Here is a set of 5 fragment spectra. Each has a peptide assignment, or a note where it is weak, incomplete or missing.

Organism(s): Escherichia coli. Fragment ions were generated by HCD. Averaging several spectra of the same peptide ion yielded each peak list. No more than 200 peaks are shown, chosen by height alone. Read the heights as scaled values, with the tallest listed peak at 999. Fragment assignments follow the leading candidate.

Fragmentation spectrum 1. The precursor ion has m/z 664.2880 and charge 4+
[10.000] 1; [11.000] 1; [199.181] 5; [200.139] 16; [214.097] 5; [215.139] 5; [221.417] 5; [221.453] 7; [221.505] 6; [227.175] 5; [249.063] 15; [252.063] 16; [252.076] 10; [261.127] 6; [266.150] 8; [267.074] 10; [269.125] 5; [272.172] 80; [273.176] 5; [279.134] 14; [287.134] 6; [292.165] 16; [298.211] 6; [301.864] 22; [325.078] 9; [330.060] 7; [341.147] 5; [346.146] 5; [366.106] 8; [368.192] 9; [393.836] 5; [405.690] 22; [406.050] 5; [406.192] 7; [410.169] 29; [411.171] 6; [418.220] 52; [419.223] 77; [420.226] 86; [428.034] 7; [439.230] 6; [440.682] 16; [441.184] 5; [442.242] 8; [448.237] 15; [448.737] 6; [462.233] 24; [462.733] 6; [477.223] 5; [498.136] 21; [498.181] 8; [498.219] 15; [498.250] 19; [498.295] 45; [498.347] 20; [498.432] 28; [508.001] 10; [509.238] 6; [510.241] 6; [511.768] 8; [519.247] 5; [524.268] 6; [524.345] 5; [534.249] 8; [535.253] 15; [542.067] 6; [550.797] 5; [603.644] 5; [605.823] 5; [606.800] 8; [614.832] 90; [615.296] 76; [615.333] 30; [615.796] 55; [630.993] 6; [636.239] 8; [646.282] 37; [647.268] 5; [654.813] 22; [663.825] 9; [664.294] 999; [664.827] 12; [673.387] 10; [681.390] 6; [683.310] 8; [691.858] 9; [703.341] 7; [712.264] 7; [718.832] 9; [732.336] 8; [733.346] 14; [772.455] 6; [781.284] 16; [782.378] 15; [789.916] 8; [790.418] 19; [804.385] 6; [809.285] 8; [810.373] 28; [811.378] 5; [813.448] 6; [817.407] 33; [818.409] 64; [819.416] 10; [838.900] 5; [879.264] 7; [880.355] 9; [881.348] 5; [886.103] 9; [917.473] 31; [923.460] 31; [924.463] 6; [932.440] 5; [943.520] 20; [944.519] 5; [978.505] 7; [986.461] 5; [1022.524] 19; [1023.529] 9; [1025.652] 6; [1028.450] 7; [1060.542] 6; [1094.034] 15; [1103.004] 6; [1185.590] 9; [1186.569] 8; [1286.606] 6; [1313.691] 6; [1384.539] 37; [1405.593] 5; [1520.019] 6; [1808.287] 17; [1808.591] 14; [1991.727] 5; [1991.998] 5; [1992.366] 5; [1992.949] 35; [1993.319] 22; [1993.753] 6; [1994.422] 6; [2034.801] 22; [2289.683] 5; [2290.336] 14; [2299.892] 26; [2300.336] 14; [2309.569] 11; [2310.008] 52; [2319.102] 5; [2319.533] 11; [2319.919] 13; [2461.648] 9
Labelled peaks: 200.139 b2, 272.172 y2, 273.176 y2 iso1, 279.134 y5-H3PO4++, 405.690 b8++, 406.192 b8++ iso1, 440.682 y8-H3PO4++, 441.184 y8-H3PO4++ iso1, 442.242 y4-H3PO4, 462.233 b9++, 462.733 b9++ iso1, 511.768 b10++, 664.294 p++++, 691.858 b13-H3PO4++, 712.264 y6, 732.336 b13-NH3++, 781.284 y7-H3PO4, 782.378 a8, 789.916 b15-H3PO4++, 810.373 b8, 811.378 b8 iso1, 838.900 b15++, 879.264 y7, 880.355 y8-H3PO4, 881.348 y8-H3PO4 iso1, 923.460 b9, 924.463 b9 iso1, 1022.524 b10, 1023.529 b10 iso1, 1185.590 b11, 1313.691 b12
Rank 1: AKTDHGAEIVYKS(ph)PVVS(ph)GDTS(ph)PR
P(correct): 0.80
Competing matches: AKTDHGAEIVYKS(ph)PVVS(ph)GDT(ph)SPR - 0.15
The fragments leave the site open.

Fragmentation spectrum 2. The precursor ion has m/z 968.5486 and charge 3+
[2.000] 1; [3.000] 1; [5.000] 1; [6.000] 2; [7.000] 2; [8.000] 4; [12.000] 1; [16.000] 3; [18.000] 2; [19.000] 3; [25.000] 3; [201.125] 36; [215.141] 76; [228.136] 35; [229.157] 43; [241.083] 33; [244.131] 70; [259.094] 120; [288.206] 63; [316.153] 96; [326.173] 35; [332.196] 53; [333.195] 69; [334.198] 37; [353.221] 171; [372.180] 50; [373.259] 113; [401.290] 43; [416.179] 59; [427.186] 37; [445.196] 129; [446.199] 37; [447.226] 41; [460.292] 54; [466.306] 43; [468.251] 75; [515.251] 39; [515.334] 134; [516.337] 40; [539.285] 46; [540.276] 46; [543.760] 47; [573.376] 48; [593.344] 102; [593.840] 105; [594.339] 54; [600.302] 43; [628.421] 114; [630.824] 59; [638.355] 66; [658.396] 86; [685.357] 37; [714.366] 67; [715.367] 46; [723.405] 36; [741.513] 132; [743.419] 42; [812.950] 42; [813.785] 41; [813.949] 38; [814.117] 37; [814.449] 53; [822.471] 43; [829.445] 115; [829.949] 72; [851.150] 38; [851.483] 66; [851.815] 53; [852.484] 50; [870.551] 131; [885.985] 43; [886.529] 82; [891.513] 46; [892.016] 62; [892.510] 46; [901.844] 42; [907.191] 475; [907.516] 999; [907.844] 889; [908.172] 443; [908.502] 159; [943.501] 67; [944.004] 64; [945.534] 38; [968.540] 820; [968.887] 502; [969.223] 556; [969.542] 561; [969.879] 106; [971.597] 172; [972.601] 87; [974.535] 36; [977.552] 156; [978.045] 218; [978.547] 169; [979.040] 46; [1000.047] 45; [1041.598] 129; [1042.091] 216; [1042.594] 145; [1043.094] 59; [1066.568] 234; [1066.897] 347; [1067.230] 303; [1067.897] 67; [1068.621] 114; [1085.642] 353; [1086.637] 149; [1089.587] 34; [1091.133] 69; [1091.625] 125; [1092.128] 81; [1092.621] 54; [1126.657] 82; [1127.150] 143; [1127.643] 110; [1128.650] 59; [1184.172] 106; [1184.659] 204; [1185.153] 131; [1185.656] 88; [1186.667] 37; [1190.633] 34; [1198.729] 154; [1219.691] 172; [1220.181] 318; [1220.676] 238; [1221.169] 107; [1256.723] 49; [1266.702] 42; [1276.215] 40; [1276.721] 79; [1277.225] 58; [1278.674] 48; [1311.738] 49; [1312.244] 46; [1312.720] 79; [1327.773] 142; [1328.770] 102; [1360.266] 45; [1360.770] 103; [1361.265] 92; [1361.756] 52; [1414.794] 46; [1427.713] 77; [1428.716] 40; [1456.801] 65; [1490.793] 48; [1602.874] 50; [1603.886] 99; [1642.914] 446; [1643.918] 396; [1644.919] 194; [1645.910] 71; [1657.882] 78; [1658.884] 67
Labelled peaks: 353.221 b4, 373.259 y3, 466.306 b5, 593.344 y11++, 593.840 y11++ iso1, 594.339 y11++ iso2, 658.396 y6, 723.405 b8, 822.471 b9, 851.483 b18-NH3++, 891.513 y17++, 892.016 y17++ iso1, 892.510 y17++ iso2, 907.191 y27+++, 907.516 y27+++ iso1, 907.844 y27+++ iso2, 908.172 y27+++ iso3, 977.552 y19++, 978.045 y19++ iso1, 978.547 y19++ iso2, 979.040 y19++ iso3, 1041.598 y9, 1042.594 y9 iso1, 1091.133 y21++, 1091.625 y21++ iso1, 1092.128 y21++ iso2, 1092.621 y21++ iso3, 1126.657 y22++, 1127.150 y22++ iso1, 1127.643 y22++ iso2, 1184.172 y23++, 1184.659 y23++ iso1, 1185.153 y23++ iso2, 1185.656 y23++ iso3, 1219.691 y24++, 1220.181 y24++ iso1, 1220.676 y24++ iso2, 1221.169 y24++ iso3, 1276.215 y25++, 1276.721 y25++ iso1, 1277.225 y25++ iso2, 1311.738 y26++, 1312.244 y26++ iso1, 1360.266 y27++, 1360.770 y27++ iso1, 1361.265 y27++ iso2, 1361.756 y27++ iso3
Rank 1: ALPAIADAVKGDIAILADSGIRNGLDVVR
P(correct): 0.99
Calculated mass: 2902.6240 Da
Organism: Escherichia coli

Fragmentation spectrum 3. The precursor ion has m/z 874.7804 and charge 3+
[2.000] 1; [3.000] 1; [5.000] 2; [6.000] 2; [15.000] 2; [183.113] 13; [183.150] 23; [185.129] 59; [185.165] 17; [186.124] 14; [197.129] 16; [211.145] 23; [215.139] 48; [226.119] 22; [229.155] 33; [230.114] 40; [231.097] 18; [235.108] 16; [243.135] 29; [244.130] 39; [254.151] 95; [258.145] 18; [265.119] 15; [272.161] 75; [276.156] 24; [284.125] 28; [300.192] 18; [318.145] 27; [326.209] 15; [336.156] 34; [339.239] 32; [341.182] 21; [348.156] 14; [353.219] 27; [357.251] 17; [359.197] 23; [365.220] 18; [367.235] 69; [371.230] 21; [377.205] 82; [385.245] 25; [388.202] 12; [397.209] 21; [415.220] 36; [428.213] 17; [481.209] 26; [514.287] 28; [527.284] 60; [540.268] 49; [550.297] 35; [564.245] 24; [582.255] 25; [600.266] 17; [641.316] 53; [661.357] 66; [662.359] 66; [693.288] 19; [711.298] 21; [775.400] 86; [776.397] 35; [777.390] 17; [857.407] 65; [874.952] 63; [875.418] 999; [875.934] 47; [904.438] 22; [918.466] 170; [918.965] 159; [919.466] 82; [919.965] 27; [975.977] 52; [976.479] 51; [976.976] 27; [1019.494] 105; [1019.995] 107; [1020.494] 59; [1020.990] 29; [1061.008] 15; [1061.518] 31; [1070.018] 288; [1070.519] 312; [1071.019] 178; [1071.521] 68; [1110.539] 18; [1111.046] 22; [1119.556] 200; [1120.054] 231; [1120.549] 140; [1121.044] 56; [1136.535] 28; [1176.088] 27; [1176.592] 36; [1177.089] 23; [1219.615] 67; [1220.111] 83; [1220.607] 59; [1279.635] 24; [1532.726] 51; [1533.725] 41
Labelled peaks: 185.129 b2, 197.129 int. PV, 226.119 int. PGA, 231.097 int. ET, 254.151 b3-H2O, 272.161 b3, 284.125 int. EPG, 300.192 int. SIV, 357.251 a4, 367.235 b4-H2O, 385.245 b4, 388.202 y7++, 775.400 y7, 776.397 y7 iso1, 777.390 y7 iso2, 904.438 y8, 918.466 y16++, 918.965 y16++ iso1, 919.466 y16++ iso2, 919.965 y16++ iso3, 975.977 y17++, 976.479 y17++ iso1, 976.976 y17++ iso2, 1019.494 y18++, 1019.995 y18++ iso1, 1020.494 y18++ iso2, 1020.990 y18++ iso3, 1061.008 y19-H2O++, 1061.518 y19-NH3++, 1070.018 y19++, 1070.519 y19++ iso1, 1071.019 y19++ iso2, 1071.521 y19++ iso3, 1110.539 y20-H2O++, 1111.046 y20-H2O++ iso1, 1119.556 y20++, 1120.054 y20++ iso1, 1120.549 y20++ iso2, 1121.044 y20++ iso3, 1176.088 y21++, 1176.592 y21++ iso1, 1177.089 y21++ iso2, 1219.615 y22++, 1220.111 y22++ iso1, 1220.607 y22++ iso2
Rank 1: ALSIVTSDSPVYRETVEPGAMLMR
P(correct): 0.90
Calculated mass: 2621.3193 Da

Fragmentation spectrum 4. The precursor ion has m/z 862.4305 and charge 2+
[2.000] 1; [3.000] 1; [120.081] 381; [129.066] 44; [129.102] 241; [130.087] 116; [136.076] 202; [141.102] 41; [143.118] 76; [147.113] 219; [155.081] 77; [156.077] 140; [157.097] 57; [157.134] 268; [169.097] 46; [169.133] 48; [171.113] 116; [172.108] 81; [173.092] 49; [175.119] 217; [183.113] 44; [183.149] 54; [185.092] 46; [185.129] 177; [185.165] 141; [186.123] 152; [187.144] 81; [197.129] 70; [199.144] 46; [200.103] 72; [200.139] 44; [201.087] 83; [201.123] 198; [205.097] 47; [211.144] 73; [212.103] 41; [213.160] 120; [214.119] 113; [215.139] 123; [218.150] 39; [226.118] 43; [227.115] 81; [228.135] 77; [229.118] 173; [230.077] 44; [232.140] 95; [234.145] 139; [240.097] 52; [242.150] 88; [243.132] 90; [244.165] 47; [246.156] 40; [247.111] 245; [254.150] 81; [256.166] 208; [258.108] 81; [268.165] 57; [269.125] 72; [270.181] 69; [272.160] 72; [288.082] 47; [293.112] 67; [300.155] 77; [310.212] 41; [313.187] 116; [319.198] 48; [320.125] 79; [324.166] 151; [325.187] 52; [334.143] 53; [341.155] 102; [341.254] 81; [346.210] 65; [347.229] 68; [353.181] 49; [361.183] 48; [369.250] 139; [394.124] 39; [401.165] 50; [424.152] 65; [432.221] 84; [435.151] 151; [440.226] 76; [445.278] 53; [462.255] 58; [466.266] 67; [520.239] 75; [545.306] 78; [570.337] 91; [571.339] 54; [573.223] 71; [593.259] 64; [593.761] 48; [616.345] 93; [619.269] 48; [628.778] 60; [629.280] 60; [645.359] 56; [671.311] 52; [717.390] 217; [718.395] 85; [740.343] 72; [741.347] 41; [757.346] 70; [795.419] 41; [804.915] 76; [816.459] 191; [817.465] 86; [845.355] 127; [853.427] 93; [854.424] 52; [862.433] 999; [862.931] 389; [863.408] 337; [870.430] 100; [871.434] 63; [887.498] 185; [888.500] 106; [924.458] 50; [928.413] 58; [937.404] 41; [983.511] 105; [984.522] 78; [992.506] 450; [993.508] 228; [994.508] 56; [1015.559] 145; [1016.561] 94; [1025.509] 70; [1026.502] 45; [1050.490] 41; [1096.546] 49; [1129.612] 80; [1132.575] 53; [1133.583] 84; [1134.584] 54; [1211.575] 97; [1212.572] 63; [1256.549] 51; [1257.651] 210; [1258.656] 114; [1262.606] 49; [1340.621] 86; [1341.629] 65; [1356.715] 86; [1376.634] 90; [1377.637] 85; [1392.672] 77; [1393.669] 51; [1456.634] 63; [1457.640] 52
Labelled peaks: 120.081 imm(F), 129.102 y1-H2O, 130.087 y1-NH3, 147.113 y1, 157.134 a2, 185.129 b2, 200.139 y2-H2O, 201.123 y2-NH3, 218.150 y2, 319.198 y3, 466.266 y4, 619.269 b6, 853.427 p-H2O++, 862.433 p++, 862.931 p++ iso1, 992.506 y9, 993.508 y9 iso1, 994.508 y9 iso2, 1392.672 y13, 1393.669 y13 iso1
Rank 1: AIFGDDLPDNSLFTAK
P(correct): 0.90
Calculated mass: 1722.8465 Da

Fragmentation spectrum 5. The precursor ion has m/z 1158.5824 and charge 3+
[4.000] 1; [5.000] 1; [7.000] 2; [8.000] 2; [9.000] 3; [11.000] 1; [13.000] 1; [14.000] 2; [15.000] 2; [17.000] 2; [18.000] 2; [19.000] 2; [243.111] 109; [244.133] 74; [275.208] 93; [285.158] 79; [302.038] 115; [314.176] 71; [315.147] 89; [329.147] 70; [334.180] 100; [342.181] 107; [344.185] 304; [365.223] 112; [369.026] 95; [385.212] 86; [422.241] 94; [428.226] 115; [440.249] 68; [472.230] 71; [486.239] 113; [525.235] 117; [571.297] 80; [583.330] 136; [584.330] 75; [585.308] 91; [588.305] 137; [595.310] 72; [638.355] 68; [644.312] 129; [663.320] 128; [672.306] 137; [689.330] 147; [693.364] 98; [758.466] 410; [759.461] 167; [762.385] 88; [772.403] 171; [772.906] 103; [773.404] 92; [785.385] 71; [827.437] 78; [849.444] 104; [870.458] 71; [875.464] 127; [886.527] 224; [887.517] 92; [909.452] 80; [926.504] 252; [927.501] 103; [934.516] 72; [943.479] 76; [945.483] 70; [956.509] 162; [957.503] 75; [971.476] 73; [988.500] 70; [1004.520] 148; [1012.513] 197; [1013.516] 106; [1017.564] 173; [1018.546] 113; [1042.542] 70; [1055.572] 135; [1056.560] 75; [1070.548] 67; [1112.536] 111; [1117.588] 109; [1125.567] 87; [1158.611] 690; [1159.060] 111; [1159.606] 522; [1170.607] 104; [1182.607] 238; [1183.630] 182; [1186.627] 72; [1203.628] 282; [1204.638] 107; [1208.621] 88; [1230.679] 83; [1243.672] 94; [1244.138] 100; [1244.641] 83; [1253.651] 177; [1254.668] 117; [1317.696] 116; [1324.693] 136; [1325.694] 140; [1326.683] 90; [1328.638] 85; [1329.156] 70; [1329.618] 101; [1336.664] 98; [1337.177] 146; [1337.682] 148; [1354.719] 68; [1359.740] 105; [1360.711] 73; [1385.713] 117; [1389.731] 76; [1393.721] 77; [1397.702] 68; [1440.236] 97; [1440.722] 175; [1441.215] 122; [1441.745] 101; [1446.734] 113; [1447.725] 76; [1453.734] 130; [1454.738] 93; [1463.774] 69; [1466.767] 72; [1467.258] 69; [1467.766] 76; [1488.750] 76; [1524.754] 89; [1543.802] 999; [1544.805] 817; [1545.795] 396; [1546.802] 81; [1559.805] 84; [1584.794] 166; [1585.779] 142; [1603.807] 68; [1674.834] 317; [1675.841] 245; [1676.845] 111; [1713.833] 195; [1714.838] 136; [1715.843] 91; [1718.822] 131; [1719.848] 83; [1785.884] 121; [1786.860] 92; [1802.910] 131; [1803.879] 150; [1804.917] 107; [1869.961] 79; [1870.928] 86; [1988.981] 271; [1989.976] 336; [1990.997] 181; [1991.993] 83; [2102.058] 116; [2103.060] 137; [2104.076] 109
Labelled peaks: 275.208 y2, 314.176 int. DVV, 342.181 int. VQN, 385.212 int. ADVV, 428.226 b4, 472.230 int. WADV, 486.239 int. LWAD, 525.235 b5-NH3, 672.306 b6-NH3, 689.330 b6, 758.466 y6, 759.461 y6 iso1, 772.403 y13++, 772.906 y13++ iso1, 773.404 y13++ iso2, 785.385 b7-NH3, 886.527 y8, 887.517 y8 iso1, 971.476 b8-NH3, 988.500 b8, 1017.564 y9, 1042.542 y17-H2O++, 1186.627 y10-NH3, 1203.628 y10, 1204.638 y10 iso1, 1243.672 y21++, 1336.664 y22++, 1337.177 y22++ iso1, 1337.682 y22++ iso2, 1354.719 b12-H2O, 1389.731 y11, 1446.734 y12, 1447.725 y12 iso1, 1466.767 y24++, 1467.258 y24++ iso1, 1467.766 y24++ iso2, 1543.802 y13, 1544.805 y13 iso1, 1545.795 y13 iso2, 1546.802 y13 iso3, 1674.834 y14, 1675.841 y14 iso1, 1676.845 y14 iso2, 1785.884 y15-NH3, 1786.860 y15-NH3 iso1, 1802.910 y15, 1988.981 y16, 1989.976 y16 iso1, 1990.997 y16 iso2, 1991.993 y16 iso3, 2102.058 y17, 2103.060 y17 iso1, 2104.076 y17 iso2
Rank 1: AEVQNFLWADVVIWQMPGWWMGAPWTVKK
P(correct): 0.99
Calculated mass: 3472.7253 Da
Organism: Escherichia coli